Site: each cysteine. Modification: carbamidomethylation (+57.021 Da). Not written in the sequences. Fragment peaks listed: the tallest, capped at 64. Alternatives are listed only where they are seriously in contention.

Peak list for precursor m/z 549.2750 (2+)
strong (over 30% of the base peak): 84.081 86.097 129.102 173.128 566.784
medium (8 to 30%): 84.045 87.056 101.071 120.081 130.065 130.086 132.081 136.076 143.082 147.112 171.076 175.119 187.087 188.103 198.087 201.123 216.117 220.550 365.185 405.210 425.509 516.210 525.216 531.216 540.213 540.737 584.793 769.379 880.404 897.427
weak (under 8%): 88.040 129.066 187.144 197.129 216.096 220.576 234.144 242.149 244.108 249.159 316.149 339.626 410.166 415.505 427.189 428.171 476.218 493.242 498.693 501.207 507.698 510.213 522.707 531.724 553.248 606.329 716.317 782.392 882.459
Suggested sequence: SLDEIIGSNK, carrying a sodium ion in place of a proton (+21.982 Da) at an undetermined site (low, 40%)
Fragment matches: a2 at 173.128, immonium L/I at 86.097, immonium K-NH3 at 84.081, y1-H2O at 129.102, y1 at 147.112, y8 at 897.427, y1-NH3 at 130.086, b2 at 201.123, immonium N at 87.056, y8-NH3 at 880.404, y4 at 405.210, immonium D at 88.040, y7 at 782.392, b3 at 316.149

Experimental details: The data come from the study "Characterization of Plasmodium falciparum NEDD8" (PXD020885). The material is from Saccharomyces cerevisiae. Conditions of this sample: strain: BY4741; material: anti-HA immunoprecipitate of cell lysate; genotype: rub1 deletion expressing HA-tagged P. falciparum NEDD8; treatment: anti-HA immunoprecipitation; medium: YPD; extract: in-gel tryptic digest. The protease here was trypsin. Instrument and fragmentation method: Q Exactive HF, HCD.